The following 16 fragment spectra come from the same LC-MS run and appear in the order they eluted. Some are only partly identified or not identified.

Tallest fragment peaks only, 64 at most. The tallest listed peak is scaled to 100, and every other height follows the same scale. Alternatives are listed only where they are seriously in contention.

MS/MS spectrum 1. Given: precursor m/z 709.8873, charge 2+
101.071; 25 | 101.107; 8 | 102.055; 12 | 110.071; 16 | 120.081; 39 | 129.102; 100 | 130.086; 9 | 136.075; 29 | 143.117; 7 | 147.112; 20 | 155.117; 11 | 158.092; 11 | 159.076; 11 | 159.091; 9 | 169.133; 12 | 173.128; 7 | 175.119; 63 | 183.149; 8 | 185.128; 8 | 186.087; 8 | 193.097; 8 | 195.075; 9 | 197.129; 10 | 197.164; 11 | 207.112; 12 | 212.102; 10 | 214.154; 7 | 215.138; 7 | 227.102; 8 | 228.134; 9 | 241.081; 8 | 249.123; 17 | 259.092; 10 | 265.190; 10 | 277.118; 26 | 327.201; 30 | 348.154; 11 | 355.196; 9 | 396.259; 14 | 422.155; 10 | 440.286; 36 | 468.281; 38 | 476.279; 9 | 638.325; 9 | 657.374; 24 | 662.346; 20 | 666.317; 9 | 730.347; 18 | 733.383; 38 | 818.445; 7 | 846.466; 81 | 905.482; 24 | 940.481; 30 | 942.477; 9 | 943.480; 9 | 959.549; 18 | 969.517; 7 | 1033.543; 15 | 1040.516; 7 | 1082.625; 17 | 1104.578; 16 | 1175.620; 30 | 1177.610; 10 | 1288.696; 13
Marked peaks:
m/z 102.06: immonium E
m/z 158.09: y1-17
m/z 159.08: b1
m/z 175.12: y1
m/z 476.28: y4
m/z 662.35: y6
m/z 733.38: y7
m/z 846.47: y8
m/z 943.48: b9
m/z 959.55: y9
Possible identities:
#1 (cam)-TGMILLAGEITSR [tentative, 45%]
#2 TGM(cam)ILLAGEITSR [doubtful, 10%]
Measured neutral mass: 1417.760 Da

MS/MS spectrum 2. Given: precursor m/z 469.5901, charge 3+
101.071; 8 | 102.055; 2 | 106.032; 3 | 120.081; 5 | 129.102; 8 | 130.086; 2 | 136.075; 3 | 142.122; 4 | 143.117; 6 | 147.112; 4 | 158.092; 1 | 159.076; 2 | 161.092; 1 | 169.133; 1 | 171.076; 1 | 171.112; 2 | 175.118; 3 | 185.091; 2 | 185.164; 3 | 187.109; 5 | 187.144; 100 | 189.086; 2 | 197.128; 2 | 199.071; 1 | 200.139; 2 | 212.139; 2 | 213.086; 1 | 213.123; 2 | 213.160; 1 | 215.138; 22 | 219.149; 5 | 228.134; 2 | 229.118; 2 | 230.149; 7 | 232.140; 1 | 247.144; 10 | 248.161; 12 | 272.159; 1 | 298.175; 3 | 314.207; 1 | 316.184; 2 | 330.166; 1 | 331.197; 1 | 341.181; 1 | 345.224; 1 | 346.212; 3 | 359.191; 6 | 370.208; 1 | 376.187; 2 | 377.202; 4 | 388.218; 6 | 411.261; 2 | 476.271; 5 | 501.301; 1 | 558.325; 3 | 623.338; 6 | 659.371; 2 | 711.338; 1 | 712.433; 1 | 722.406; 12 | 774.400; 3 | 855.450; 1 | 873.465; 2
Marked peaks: no ion series assigned
Possible identities: unknown
Measured neutral mass: 1405.748 Da

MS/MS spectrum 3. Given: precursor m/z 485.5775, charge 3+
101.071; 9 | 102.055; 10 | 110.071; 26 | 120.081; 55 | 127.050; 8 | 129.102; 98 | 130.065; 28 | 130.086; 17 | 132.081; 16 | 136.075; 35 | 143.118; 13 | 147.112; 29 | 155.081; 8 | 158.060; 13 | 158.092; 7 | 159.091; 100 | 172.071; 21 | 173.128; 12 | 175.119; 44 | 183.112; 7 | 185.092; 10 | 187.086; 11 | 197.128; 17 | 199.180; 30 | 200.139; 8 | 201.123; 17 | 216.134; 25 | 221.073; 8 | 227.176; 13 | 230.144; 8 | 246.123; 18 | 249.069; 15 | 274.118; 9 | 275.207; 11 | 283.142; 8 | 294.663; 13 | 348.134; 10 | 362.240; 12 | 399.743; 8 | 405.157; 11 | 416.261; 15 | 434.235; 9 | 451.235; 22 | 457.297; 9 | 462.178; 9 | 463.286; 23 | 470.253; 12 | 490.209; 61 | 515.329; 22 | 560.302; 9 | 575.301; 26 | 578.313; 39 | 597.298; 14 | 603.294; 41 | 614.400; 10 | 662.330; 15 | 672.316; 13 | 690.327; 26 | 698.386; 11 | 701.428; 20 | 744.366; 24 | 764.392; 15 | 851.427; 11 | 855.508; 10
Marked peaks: no ion series assigned
Possible identities: no confident match
Measured neutral mass: 1453.711 Da

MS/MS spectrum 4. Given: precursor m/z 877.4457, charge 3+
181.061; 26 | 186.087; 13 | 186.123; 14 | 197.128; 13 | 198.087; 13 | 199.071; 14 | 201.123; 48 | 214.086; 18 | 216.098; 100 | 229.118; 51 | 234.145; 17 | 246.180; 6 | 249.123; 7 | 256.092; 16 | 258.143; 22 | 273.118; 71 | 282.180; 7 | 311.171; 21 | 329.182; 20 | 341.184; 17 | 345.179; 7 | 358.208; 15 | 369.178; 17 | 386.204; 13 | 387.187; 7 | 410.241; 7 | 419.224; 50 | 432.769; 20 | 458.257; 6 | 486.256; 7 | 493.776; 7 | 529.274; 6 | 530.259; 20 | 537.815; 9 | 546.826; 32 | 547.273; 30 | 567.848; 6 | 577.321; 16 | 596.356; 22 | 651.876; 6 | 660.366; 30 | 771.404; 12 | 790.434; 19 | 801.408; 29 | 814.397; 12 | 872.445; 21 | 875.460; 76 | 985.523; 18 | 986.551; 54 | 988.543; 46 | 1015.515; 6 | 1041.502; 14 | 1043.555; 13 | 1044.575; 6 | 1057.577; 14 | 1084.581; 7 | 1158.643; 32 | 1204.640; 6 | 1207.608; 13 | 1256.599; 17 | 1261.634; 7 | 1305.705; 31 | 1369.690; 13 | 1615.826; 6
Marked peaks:
m/z 186.09: int. QG
m/z 198.09: b2-18
m/z 199.07: b2-17
m/z 201.12: int. LS
m/z 216.10: b2
m/z 234.15: y2
m/z 256.09: b3-17
m/z 258.14: int. GLS
m/z 273.12: b3
m/z 311.17: int. LSQ-18
m/z 329.18: int. LSQ
m/z 345.18: y3-17
m/z 358.21: a4
m/z 369.18: b4-17
m/z 386.20: b4
m/z 419.22: y4
m/z 486.26: y9-17^2+
m/z 529.27: y5-18
m/z 530.26: y5-17
m/z 660.37: y6
m/z 771.40: y7-17
m/z 875.46: y8
m/z 988.54: y9
m/z 1158.64: y11
m/z 1207.61: y22^2+
m/z 1256.60: b11
m/z 1615.83: y15
Possible identities:
#1 SQGLSQLYHNQSQGLLSQLQGQSK picked at isotope +1 [tentative, 55%]
#2 SQGLSQLYHNQSQ(deam)GLLSQLQGQSK [doubtful, 25%]
#3 SQGLSQLYHN(deam)QSQGLLSQLQGQSK [doubtful, 5%]
Protein match: Eukaryotic translation initiation factor 4 gamma 2 (EIF4G2, P78344) | Measured neutral mass: 2629.315 Da (M+1 peak)

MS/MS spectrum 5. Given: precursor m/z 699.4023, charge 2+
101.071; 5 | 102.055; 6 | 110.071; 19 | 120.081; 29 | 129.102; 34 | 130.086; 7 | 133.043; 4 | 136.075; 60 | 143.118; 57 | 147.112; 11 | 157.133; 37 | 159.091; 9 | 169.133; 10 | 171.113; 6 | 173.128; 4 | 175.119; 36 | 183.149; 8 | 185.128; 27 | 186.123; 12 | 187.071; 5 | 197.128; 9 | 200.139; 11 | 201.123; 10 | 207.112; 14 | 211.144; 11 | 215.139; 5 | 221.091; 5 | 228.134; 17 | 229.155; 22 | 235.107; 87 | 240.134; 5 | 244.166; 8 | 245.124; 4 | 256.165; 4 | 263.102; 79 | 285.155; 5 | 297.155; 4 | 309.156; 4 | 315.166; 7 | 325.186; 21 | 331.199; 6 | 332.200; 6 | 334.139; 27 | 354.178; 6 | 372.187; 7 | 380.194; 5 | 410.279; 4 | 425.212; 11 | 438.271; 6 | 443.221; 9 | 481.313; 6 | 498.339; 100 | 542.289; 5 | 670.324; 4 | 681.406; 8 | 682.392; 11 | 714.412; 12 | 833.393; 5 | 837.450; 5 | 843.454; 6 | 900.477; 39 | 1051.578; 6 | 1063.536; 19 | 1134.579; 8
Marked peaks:
m/z 102.06: immonium E
m/z 143.12: a1
m/z 171.11: b1
m/z 200.14: a2
m/z 211.14: y2-18
m/z 228.13: b2
m/z 229.16: y2
m/z 285.16: b3
m/z 354.18: b4-18
m/z 372.19: b4
m/z 425.21: b5-18
m/z 443.22: b5
m/z 542.29: b6
Possible identities:
#1 (cam)-LGGSAVISLEGKPL [leaning, 70%]
Measured neutral mass: 1396.790 Da

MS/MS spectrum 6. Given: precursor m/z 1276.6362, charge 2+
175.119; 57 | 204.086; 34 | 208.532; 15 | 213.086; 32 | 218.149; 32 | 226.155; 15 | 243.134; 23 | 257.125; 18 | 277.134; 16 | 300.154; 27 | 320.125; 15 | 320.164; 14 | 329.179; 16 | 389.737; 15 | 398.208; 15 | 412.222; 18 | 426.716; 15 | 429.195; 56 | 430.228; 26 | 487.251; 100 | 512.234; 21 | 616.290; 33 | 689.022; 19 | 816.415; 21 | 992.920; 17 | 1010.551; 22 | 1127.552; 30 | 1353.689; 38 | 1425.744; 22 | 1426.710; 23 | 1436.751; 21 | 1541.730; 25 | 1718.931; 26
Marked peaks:
m/z 213.09: int. PD
m/z 218.15: y2
m/z 226.16: int. PK
m/z 243.13: int. IE
m/z 300.15: b3
m/z 412.22: y4-18
m/z 429.20: b4
m/z 430.23: y4
m/z 487.25: y5
m/z 616.29: y6
m/z 816.42: y8
m/z 1010.55: b10
m/z 1127.55: y11
m/z 1353.69: b13
m/z 1426.71: y14
m/z 1541.73: y15
Possible identities:
#1 ADIEISGPKVDIDAPDVSIEGPDAK picked at isotope +1 [fairly confident, 90%]
Protein match: Neuroblast differentiation-associated protein AHNAK (AHNAK, Q09666) | Measured neutral mass: 2551.258 Da (M+1 peak)

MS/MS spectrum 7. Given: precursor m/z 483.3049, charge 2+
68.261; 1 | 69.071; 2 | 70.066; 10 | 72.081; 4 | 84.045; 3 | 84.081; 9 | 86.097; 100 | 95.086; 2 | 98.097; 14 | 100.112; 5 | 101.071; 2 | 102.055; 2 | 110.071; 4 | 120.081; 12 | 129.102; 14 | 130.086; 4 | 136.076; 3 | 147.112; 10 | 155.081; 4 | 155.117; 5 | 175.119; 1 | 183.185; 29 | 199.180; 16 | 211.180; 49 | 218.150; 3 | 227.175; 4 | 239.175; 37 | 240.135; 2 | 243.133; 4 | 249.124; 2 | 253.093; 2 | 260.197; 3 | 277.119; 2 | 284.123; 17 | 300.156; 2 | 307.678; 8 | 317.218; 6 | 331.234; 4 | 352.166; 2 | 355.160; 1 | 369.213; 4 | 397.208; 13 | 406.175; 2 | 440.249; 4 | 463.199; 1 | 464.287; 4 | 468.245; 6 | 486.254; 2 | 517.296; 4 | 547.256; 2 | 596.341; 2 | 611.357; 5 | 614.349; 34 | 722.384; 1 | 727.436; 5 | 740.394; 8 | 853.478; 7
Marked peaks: no ion series assigned
Possible identities: unknown
Measured neutral mass: 964.595 Da

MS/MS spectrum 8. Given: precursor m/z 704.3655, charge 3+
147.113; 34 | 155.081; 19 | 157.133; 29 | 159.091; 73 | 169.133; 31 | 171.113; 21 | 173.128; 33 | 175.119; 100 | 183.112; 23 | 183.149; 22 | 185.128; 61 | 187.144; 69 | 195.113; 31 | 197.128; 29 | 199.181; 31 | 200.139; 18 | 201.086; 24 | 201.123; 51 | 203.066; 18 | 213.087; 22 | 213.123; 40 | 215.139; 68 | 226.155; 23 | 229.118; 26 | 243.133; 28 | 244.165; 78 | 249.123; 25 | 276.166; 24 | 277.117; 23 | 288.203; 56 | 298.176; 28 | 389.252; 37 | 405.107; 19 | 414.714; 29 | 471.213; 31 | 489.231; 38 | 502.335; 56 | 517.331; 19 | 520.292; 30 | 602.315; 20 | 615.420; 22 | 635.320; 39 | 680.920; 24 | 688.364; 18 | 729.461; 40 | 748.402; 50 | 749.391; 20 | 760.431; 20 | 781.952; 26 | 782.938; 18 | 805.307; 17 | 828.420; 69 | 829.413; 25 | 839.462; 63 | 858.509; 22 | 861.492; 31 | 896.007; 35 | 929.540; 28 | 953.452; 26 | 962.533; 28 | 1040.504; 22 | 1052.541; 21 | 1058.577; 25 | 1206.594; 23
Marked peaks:
m/z 159.09: immonium W
m/z 175.12: y1
m/z 276.17: y2
m/z 389.25: y3
m/z 471.21: b3
m/z 502.34: y4
m/z 615.42: y5
m/z 729.46: y6
m/z 858.51: y7
m/z 929.54: y8
m/z 953.45: b8
m/z 962.53: y17^2+
m/z 1052.54: b9
m/z 1058.58: y9
Possible identities:
#1 WFHPNITGVEAENLLLTR picked at isotope +1 [tentative, 45%]
#2 WFHPN(deam)ITGVEAENLLLTR [tentative, 40%]
Measured neutral mass: 2110.075 Da (M+1 peak)

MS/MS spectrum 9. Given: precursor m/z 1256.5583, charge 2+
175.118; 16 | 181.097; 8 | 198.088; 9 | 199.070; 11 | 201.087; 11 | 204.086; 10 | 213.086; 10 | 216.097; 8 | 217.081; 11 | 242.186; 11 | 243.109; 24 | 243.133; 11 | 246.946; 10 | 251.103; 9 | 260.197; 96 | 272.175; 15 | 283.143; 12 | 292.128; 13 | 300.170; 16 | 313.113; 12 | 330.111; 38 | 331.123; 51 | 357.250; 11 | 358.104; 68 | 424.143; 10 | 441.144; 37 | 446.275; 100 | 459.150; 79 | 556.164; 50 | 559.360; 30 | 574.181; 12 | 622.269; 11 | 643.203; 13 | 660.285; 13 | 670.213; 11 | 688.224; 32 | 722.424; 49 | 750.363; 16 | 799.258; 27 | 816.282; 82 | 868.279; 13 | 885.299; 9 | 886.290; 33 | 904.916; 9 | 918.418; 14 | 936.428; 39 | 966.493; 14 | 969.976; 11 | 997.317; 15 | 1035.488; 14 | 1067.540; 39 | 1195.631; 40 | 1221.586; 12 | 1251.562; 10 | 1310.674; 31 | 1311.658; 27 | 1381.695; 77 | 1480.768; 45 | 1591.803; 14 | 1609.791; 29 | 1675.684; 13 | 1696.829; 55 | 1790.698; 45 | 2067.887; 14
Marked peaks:
m/z 198.09: int. QS-18
m/z 199.07: int. TD-18
m/z 216.10: int. QS
m/z 217.08: int. TD
m/z 242.19: y2-18
m/z 243.11: int. NQ
m/z 260.20: y2
m/z 272.18: int. LW-28
m/z 300.17: int. LW
m/z 313.11: int. TDN-18
m/z 330.11: a3
m/z 331.12: int. TDN
m/z 358.10: b3
m/z 441.14: b4-18
m/z 446.28: y3
m/z 459.15: b4
m/z 556.16: b5-18
m/z 559.36: y4
m/z 574.18: b5
m/z 670.21: b6-18
m/z 688.22: b6
m/z 722.42: y5
m/z 799.26: b7-17
m/z 816.28: b7
m/z 885.30: b8-18
m/z 886.29: b8-17
m/z 966.49: y7
m/z 969.98: y16^2+
m/z 1067.54: y8
m/z 1195.63: y9
m/z 1381.70: y11
m/z 1480.77: y12
m/z 1591.80: y13-18
m/z 1675.68: b15
m/z 1696.83: y14
m/z 1790.70: b16
Possible identities:
#1 C(pyrocam)DVTDNQSEVADKTEDYLWLK [leaning, 70%]
Measured neutral mass: 2511.102 Da

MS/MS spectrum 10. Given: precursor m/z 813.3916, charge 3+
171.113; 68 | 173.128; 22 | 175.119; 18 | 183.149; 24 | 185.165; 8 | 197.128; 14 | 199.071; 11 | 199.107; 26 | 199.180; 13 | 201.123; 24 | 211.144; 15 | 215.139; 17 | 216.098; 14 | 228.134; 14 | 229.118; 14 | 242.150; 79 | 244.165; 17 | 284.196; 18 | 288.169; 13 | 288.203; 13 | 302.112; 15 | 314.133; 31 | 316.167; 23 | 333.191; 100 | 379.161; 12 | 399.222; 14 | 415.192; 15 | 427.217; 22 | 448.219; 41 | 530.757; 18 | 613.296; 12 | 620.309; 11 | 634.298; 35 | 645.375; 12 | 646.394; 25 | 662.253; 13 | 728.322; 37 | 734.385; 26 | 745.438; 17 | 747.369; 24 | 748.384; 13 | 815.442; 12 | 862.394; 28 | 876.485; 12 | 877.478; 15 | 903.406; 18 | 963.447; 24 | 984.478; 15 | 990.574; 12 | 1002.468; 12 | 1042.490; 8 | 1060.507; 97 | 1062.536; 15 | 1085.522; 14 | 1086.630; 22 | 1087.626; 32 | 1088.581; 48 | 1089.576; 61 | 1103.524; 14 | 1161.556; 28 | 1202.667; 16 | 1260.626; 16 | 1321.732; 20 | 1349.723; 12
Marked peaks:
m/z 171.11: b2
m/z 216.10: y3-17^2+
m/z 284.20: b3
m/z 314.13: int. PTD
m/z 316.17: y2-17
m/z 333.19: y2
m/z 399.22: int. VTPT
m/z 427.22: int. PTDL
m/z 448.22: y3
m/z 530.76: y8^2+
m/z 613.30: int. PTDLW
m/z 634.30: y4
m/z 728.32: int. PTDLWD
m/z 963.45: y7
m/z 1042.49: y8-18
m/z 1060.51: y8
m/z 1161.56: y9
m/z 1260.63: y10
Possible identities:
#1 GILQYDM(cam)WNVTPTDLWDWK [doubtful, 15%]
#2 GILQYD(cam)MWNVTPTDLWDWK [doubtful, 10%]
#3 (cam)-GILQYDMWNVTPTDLWDWK [doubtful, 5%]
Measured neutral mass: 2437.153 Da

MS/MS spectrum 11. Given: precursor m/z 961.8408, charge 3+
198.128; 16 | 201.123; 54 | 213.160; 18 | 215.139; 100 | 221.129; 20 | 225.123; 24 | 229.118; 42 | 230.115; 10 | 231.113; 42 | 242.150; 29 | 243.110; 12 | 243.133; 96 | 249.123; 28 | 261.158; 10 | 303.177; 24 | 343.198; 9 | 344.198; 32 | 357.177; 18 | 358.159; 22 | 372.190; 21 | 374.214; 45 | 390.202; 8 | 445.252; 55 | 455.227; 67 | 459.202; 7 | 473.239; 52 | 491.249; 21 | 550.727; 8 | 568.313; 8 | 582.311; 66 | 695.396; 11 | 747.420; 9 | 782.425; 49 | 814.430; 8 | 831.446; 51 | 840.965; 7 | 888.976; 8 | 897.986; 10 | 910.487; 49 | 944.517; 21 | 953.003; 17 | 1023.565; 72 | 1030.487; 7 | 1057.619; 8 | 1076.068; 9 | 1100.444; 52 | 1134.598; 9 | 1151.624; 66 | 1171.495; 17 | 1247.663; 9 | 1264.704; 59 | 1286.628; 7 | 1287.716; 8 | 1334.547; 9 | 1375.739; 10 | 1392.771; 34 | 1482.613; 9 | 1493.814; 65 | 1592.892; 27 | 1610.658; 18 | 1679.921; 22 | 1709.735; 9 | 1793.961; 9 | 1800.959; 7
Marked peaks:
m/z 201.12: int. VT
m/z 215.14: a2
m/z 221.13: int. FT-28
m/z 225.12: b2-18
m/z 229.12: int. DL
m/z 230.12: int. TQ
m/z 231.11: int. FT-18
m/z 242.15: int. LQ
m/z 243.11: int. QN
m/z 243.13: b2
m/z 249.12: int. FT
m/z 261.16: int. LF
m/z 303.18: y2
m/z 343.20: int. TQL
m/z 357.18: int. DLQ
m/z 358.16: int. IED
m/z 372.19: b3-18
m/z 374.21: y3
m/z 390.20: b3
m/z 445.25: y4
m/z 473.24: b4-18
m/z 491.25: b4
m/z 582.31: y5
m/z 695.40: y6
m/z 747.42: y13^2+
m/z 782.43: y7
m/z 888.98: y16-17^2+
m/z 910.49: y8
m/z 953.00: y17-17^2+
m/z 1023.57: y9
m/z 1134.60: y10-17
m/z 1151.62: y10
m/z 1264.70: y11
m/z 1375.74: y12-17
m/z 1392.77: y12
m/z 1493.81: y13
m/z 1592.89: y14
m/z 1679.92: y15
m/z 1793.96: y16
Possible identities:
#1 ELFTIEDLQNSVTQLQLQSLHAAQR picked at isotope +1 [fairly confident, 85%]
Protein match: DNA excision repair protein ERCC-6-like (ERCC6L, Q2NKX8) | Measured neutral mass: 2882.501 Da (M+1 peak)

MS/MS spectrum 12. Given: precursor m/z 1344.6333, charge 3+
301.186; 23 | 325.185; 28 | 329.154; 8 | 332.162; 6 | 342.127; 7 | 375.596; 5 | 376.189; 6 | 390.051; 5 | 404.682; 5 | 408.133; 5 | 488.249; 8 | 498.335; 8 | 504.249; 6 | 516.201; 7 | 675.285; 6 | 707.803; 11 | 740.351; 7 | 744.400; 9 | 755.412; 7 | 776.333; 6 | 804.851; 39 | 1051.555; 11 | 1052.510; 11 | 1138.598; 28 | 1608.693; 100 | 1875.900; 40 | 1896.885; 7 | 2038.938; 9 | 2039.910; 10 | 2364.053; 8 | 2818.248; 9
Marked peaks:
m/z 332.16: int. YPA
m/z 707.80: y11^2+
m/z 776.33: b7
m/z 804.85: y13^2+
m/z 1052.51: b9
m/z 1608.69: y13
m/z 1875.90: y16
m/z 2038.94: y17
m/z 2364.05: y20
Possible identities:
#1 TPYEDGLYLFDIQLPN(deam)IYPAVPPHFC(cam)YLSQC(cam)SGR [tentative, 40%]
#2 TPYEDGLYLFDIQ(deam)LPNIYPAVPPHFC(cam)YLSQC(cam)SGR [doubtful, 10%]
#3 TPYEDGLYLFDIQLPNIYPAVPPHFC(cam)YLSQC(cam)SGR picked at isotope +1 [doubtful, 10%]
Measured neutral mass: 4030.878 Da

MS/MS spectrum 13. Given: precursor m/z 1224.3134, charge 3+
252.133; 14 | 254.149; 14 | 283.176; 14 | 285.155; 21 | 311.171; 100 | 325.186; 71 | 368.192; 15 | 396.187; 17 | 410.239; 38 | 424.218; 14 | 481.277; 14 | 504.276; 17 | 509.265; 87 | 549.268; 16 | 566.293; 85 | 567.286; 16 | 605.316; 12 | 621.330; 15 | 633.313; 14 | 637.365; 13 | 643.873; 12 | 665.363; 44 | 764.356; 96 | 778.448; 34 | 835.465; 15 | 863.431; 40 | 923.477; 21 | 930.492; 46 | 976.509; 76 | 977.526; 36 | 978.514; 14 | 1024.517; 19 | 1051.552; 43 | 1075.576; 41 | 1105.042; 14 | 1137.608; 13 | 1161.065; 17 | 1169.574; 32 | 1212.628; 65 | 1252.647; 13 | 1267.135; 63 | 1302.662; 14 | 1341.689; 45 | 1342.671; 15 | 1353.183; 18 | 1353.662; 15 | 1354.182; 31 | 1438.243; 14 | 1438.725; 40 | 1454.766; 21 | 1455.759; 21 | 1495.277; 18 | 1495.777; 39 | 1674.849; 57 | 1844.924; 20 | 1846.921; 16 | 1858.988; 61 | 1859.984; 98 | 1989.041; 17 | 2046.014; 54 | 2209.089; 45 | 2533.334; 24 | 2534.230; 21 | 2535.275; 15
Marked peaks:
m/z 285.16: int. LGN
m/z 325.19: int. PVQ
m/z 396.19: b4-17
m/z 504.28: y4
m/z 509.27: b5-17
m/z 566.29: b6-17
m/z 633.31: y5
m/z 665.36: b7-17
m/z 764.36: y6
m/z 778.45: b8-17
m/z 835.47: b9-17
m/z 863.43: y7
m/z 976.51: y8
m/z 1075.58: y9
m/z 1105.04: y20^2+
m/z 1212.63: y10
m/z 1267.14: y23^2+
m/z 1302.66: y24^2+
m/z 1341.69: y11
m/z 1353.18: y25^2+
m/z 1438.24: y27^2+
m/z 1454.77: y12
m/z 1455.76: y12 13C
m/z 1674.85: y14
m/z 1844.92: y16
m/z 1989.04: y18
m/z 2046.01: y19
m/z 2209.09: y20
Possible identities:
#1 QLGNLGVLGITAPVQYGGSGLGYLEHVLVMEEISR picked at isotope +1 [tentative, 60%]
#2 Q(deam)LGNLGVLGITAPVQYGGSGLGYLEHVLVMEEISR [doubtful, 15%]
#3 QLGN(deam)LGVLGITAPVQYGGSGLGYLEHVLVMEEISR [doubtful, 10%]
Protein match: Isovaleryl-CoA dehydrogenase, mitochondrial (IVD, P26440) | Measured neutral mass: 3669.918 Da (M+1 peak)

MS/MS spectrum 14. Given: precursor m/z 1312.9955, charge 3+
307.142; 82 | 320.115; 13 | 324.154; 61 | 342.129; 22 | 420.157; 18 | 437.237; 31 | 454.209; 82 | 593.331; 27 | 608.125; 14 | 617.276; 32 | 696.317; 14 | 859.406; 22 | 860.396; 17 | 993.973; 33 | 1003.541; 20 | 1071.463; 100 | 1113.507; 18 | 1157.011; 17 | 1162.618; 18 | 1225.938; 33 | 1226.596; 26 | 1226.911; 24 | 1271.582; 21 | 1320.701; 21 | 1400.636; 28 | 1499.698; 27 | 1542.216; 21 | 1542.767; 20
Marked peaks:
m/z 307.14: y2
m/z 324.15: int. PPE
m/z 342.13: int. PDE
m/z 437.24: int. IPPE
m/z 454.21: y3
m/z 593.33: int. PPEIGV
m/z 617.28: y4
m/z 859.41: y6
m/z 1071.46: y8
m/z 1271.58: y10
m/z 1400.64: y11
m/z 1499.70: y12
Possible identities:
#1 FIPPEIGVLQSLQYFSITC(cam)NKVESLPDELYFC(cam)K picked at isotope +2 [leaning, 75%]
#2 FIPPEIGVLQSLQYFSITC(cam)N(deam)KVESLPDELYFC(cam)K picked at isotope +1 [doubtful, 10%]
Protein match: Volume-regulated anion channel subunit LRRC8C (LRRC8C, Q8TDW0) | Measured neutral mass: 3935.965 Da (M+2 peak)

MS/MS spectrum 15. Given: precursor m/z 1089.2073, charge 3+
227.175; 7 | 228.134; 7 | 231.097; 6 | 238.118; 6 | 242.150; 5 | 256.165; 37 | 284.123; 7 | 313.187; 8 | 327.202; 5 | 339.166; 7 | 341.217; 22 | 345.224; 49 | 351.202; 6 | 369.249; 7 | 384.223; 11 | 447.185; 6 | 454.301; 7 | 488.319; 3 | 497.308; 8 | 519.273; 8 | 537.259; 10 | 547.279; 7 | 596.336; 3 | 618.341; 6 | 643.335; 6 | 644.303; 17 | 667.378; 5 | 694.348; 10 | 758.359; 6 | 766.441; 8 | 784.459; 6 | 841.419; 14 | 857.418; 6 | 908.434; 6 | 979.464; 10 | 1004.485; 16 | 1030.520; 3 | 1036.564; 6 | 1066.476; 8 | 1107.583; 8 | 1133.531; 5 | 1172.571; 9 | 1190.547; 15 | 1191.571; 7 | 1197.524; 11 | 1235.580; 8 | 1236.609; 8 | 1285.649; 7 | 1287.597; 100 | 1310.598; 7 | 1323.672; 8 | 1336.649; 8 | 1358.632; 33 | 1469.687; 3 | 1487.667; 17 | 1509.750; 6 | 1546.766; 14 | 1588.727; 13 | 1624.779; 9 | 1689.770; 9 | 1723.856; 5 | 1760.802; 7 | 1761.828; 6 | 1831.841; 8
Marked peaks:
m/z 227.18: int. LL
m/z 231.10: int. TE
m/z 242.15: int. ALG
m/z 256.17: b3
m/z 284.12: int. PGE
m/z 313.19: int. ALGA
m/z 339.17: y6-17^2+
m/z 345.22: y3
m/z 369.25: b4
m/z 447.19: int. PGEY
m/z 497.31: b6
m/z 547.28: y5
m/z 644.30: y11^2+
m/z 667.38: b8-18
m/z 694.35: y6
m/z 766.44: b9-18
m/z 784.46: b9
m/z 841.42: y7
m/z 1004.49: y8
m/z 1133.53: y9
m/z 1190.55: y10
m/z 1287.60: y11
m/z 1358.63: y12
m/z 1487.67: y13
m/z 1588.73: y14
m/z 1689.77: y15
m/z 1760.80: y16
m/z 1831.84: y17
Possible identities:
#1 ALALGASTVMM(ox)GSLLAATTEAPGEYFFSDGIR picked at isotope +2 [tentative, 60%]
#2 ALALGASTVM(ox)MGSLLAATTEAPGEYFFSDGIR picked at isotope +2 [tentative, 40%]
Protein match: Inosine-5'-monophosphate dehydrogenase 2 (IMPDH2, P12268) | Measured neutral mass: 3264.600 Da (M+2 peak)

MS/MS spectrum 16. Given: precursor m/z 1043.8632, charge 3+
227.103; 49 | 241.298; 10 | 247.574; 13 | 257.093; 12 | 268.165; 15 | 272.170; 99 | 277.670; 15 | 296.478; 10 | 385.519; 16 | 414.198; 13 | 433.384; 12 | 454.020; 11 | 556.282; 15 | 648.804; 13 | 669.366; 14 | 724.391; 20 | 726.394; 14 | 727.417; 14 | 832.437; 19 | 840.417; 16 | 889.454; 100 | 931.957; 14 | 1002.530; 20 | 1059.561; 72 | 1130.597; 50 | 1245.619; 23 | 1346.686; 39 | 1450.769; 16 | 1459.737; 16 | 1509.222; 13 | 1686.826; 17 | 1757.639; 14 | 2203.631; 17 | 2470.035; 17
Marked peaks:
m/z 227.10: int. PE
m/z 414.20: b4
m/z 556.28: y4
m/z 669.37: y5
m/z 724.39: b7-17
m/z 832.44: y6
m/z 889.45: y7
m/z 1002.53: y8
m/z 1059.56: y9
m/z 1130.60: y10
m/z 1245.62: y11
m/z 1346.69: y12
m/z 1459.74: y13
Possible identities:
#1 GLENLTLLDLSC(cam)NPEITDAGIGYLFSFR picked at isotope +1 [fairly confident, 85%]
Protein match: Leucine-rich repeat-containing protein 42 (LRRC42, Q9Y546) | Measured neutral mass: 3128.568 Da (M+1 peak)

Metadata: Origin (species): Homo sapiens. Recorded for this sample: strain: VM-CUB-1; material: cultured cells; genotype: HDAC5 overexpression (lentiviral); health: urothelial carcinoma; medium: DMEM GlutaMAX with 10% fetal calf serum. Digested with trypsin. For these measurements the instrument was Q Exactive and fragmentation was done by HCD.